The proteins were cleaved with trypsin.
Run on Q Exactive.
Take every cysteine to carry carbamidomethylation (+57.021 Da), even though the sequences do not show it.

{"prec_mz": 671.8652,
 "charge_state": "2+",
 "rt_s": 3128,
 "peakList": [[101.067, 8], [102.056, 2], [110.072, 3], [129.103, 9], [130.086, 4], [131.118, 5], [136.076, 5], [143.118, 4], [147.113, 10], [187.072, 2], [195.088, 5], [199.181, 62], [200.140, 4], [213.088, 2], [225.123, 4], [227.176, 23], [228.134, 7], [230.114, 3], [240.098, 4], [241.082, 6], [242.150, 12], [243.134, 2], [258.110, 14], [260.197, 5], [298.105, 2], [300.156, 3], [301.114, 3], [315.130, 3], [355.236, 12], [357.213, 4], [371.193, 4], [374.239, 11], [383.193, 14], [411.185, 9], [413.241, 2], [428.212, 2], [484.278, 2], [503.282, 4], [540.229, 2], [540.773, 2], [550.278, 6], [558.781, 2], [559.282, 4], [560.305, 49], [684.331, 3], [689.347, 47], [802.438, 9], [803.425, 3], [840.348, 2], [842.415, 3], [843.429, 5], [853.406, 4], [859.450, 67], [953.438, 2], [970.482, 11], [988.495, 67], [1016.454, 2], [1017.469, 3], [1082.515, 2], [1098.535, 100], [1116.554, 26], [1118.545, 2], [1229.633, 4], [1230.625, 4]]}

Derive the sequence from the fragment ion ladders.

With m/z 671.8652 and charge 2+, the precursor has a neutral mass of 1341.716 Da.

Reading from the C-terminal end, the y series starts at water plus a proton (19.018):
y1 147.113: +128.095 = K
y2 260.197: +113.084 = L/I
y3 374.239: +114.042 = N
y4 503.282: +129.043 = E
y5 560.305: +57.023 = G
y6 689.347: +129.042 = E
y7 802.438: +113.091 = L/I
y8 859.450: +57.012 = G
y9 988.495: +129.045 = E
y10 1116.554: +128.059 = Q
y11 1229.633: +113.079 = L/I
MH+ minus the last y ion: 113.09 = L/I

b series, N-terminal residue first, counted from a proton (1.007):
b2 227.176: +226.169 = perhaps L/I + L/I
b3 355.236: +128.060 = Q
b4 484.278: +129.042 = E

The peptide comes out as ILQEGLEGENLK, calculated mass 1341.714 Da. Caveat: nothing in these steps tells L from I.

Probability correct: 0.99
Peak assignments: 102.056 [immonium E] | 129.103 [y1-H2O] | 130.086 [y1-NH3] | 147.113 [y1] | 187.072 [internal-EG] | 199.181 [a2] | 200.140 [internal-NL-CO] | 225.123 [internal-LE-H2O] | 227.176 [b2] | 228.134 [internal-NL] | 230.114 [internal-QE-CO] | 240.098 [internal-QE-H2O] | 242.150 [internal-LQ] | 243.134 [internal-LE] | 258.110 [internal-QE] | 260.197 [y2] | 300.156 [internal-EGL] | 301.114 [internal-GEN] | 315.130 [internal-QEG] | 355.236 [b3] | 357.213 [y3-NH3] | 371.193 [internal-LQE] | 374.239 [y3] | 428.212 [internal-LQEG] | 484.278 [b4] | 503.282 [y4] | 558.781 [y10 2+] | 560.305 [y5] | 689.347 [y6] | 802.438 [y7] | 859.450 [y8] | 970.482 [y9-H2O] | 988.495 [y9] | 1098.535 [y10-H2O] | 1116.554 [y10] | 1229.633 [y11]